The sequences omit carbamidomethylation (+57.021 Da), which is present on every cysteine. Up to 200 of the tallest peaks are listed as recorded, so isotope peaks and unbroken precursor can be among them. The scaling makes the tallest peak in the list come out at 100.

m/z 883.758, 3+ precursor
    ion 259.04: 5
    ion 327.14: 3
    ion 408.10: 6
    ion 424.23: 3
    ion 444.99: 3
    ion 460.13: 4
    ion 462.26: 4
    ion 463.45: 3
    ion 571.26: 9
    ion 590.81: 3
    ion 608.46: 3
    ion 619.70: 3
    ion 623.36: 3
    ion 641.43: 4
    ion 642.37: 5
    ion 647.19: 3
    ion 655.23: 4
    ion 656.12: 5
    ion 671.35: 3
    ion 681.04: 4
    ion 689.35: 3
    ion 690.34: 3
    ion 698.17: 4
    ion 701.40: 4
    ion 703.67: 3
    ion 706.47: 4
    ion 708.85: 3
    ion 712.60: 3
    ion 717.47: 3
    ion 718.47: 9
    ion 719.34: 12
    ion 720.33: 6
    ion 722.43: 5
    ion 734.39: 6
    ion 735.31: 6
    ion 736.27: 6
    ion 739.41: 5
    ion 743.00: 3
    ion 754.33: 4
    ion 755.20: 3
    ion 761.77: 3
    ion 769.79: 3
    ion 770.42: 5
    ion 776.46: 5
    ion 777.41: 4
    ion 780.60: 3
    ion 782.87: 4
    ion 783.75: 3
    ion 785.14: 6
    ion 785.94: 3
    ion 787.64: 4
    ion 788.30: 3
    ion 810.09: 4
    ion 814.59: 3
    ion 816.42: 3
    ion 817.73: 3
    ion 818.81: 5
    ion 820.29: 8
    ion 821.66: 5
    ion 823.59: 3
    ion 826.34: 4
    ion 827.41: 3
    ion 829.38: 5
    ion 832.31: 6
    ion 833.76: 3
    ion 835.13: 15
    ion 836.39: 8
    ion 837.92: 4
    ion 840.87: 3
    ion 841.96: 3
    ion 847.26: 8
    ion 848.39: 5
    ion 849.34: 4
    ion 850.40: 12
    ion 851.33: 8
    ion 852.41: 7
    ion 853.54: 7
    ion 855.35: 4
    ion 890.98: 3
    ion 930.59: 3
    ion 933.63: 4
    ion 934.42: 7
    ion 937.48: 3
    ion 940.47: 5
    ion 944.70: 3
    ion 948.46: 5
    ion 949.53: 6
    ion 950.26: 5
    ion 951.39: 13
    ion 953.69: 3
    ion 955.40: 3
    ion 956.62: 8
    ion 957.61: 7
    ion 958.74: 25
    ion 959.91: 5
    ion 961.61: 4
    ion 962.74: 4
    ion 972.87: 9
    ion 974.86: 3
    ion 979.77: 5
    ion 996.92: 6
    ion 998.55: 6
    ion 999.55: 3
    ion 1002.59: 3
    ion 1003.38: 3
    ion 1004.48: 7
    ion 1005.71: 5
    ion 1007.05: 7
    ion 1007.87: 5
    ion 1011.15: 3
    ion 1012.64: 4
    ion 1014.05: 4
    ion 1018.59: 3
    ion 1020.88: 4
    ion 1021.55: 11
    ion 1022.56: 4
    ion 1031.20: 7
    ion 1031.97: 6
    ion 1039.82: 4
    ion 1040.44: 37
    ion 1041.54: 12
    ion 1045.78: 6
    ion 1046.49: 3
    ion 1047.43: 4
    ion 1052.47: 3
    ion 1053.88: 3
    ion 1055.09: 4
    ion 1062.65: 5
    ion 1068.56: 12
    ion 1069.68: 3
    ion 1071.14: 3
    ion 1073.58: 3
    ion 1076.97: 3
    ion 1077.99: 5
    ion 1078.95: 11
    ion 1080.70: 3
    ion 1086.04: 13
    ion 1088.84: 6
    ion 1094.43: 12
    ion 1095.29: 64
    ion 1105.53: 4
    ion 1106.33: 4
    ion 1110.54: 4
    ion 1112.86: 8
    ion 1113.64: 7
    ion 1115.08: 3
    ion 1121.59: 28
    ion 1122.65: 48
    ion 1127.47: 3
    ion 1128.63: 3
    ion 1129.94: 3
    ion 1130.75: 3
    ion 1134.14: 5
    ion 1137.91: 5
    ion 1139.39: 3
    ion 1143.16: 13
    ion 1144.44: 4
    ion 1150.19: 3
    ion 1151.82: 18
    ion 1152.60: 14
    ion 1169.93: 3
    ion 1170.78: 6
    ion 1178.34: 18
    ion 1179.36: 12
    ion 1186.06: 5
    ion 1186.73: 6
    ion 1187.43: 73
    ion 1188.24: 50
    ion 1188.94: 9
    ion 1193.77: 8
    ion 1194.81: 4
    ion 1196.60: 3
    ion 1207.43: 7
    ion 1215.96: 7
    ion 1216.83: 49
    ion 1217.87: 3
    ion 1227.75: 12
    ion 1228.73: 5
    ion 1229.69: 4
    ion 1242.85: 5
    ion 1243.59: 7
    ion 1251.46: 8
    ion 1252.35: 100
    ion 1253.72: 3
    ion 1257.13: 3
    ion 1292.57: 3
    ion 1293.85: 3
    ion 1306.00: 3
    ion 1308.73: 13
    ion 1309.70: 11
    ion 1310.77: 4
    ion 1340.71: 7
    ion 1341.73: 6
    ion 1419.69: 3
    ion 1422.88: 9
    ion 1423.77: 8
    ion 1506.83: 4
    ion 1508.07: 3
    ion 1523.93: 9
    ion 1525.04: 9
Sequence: FAENPFFTNKILTKTYYYMEE [near certain]
Modifications: none
Formula: C126H177N25O36S
Calculated mass: 2648.2509 Da
Explained intensity: 26%
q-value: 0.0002
Protein match: Putative nucleosome assembly protein C364.06 (SPCC364.06, O59797)
Location: 212-232
Precursor neutral mass: 2648.252 Da
Order not fixed by the main ion series: F1-E3, P5-F6, T8-N9, K14-Y16
Fragment assignments: 571.26 y4; 734.39 y5; 1227.75 y9; 1340.71 y10; 972.87 y15++; 1094.43 y17++; 1151.82 y18++; 462.26 b4; 706.47 b6; 853.54 b7; 1068.56 b9; 1196.60 b10; 1422.88 b12; 1523.93 b13; 958.74 b16++; 1040.44 b17++; 1121.59 b18++; 1187.43 b19++; 718.47 y11-H2O++; 836.39 b7-NH3; 1112.86 b18-H2O++; 1178.34 b19-H2O++; 835.13 y20+++ or b20+++; 1251.46 y20++ or b20++; 1069.68 b9 M+1; 1228.73 y9 M+1; 1341.73 y10 M+1; 1423.77 b12 M+1; 1525.04 b13 M+1

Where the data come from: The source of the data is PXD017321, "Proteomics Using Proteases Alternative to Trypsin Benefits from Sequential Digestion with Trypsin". Derived from Schizosaccharomyces pombe OY26. Experimental condition: strain: oy26; material: whole cell lysate; extract: in-gel digest with GluC. The proteins had been digested by Glu-C. Fragmentation by CID; spectra measured on LTQ Orbitrap Elite. Fragment masses are of low resolution, good to about 0.5 m/z.